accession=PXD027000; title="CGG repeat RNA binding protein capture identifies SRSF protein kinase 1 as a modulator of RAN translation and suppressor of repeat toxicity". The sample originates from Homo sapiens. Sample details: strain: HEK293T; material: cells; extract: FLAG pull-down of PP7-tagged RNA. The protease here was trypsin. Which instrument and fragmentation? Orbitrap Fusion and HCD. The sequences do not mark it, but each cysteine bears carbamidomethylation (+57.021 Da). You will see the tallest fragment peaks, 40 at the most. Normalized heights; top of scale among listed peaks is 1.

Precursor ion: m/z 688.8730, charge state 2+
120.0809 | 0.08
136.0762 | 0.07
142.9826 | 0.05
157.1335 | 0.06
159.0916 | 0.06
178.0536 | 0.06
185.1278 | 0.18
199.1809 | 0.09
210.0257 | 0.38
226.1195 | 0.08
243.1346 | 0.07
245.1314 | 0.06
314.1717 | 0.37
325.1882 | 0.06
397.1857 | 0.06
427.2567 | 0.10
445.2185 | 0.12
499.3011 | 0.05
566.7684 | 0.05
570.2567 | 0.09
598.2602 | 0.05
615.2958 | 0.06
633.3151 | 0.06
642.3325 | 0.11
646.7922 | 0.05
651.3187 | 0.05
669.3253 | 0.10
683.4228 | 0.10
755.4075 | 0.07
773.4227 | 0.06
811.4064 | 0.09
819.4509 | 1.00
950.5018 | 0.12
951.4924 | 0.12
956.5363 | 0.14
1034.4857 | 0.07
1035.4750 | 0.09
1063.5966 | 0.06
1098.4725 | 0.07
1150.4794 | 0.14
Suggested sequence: IAELMPGASGAEVK(+4.03)
Posterior probability: 70%
Runners-up: something unlisted [30%]
Precursor neutral mass: 1375.731 Da
Interpreted peaks:
a2	157.1335
b2	185.1278
PGA internal	226.1195
b3	314.1717
b4	427.2567
y9	819.4509
y10	950.5018
y11	1063.5966